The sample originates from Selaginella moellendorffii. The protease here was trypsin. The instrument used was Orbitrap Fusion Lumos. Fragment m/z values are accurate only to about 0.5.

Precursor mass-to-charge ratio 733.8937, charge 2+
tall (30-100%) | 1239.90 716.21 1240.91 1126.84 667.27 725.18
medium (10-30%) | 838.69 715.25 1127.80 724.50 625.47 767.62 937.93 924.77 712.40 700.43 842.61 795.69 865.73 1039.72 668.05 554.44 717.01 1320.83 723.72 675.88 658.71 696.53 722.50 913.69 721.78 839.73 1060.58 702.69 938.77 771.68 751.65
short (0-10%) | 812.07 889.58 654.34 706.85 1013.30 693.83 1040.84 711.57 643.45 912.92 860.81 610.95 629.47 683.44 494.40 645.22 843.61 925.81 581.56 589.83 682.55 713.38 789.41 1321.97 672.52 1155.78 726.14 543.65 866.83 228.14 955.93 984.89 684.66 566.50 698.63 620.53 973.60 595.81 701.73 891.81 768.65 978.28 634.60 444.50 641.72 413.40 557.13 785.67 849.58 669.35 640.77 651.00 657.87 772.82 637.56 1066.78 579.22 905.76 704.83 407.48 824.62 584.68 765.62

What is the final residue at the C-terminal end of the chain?
It is lysine (K).

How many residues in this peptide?
13 residues.

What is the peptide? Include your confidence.
VQLSDEITSSLFK
Confidence: near certain
Alternatives: none found

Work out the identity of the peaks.
y11+ 1239.90
y11+ isotope 1240.91
y10+ 1126.84
prec-H2O++ 725.18
y10+ isotope 1127.80
b7-H2O+ 767.62
y8+ 924.77
y7+ 795.69
y9+ 1039.72
b12+ 1320.83
b10+ 1060.58
y9+ isotope 1040.84
y4+ 494.40
y8+ isotope 925.81
y5+ 581.56
y6+ 682.55
b12+ isotope 1321.97
b6+ 672.52
b11-H2O+ 1155.78
y11++ 620.53
b9+ 973.60
b7+ 785.67
y3+ 407.48

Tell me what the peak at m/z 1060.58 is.
Peak m/z 1060.58 -> b10+: the first 10 residues (VQLSDEITSS), charge 1+.

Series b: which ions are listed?
b6, b7, b9, b10 and b12.

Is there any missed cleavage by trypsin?
The peptide contains none.

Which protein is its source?
snRNP core protein D2 (SELMODRAFT_439675, D8R4X9), residues 340 to 352 (shared; other genes: 1).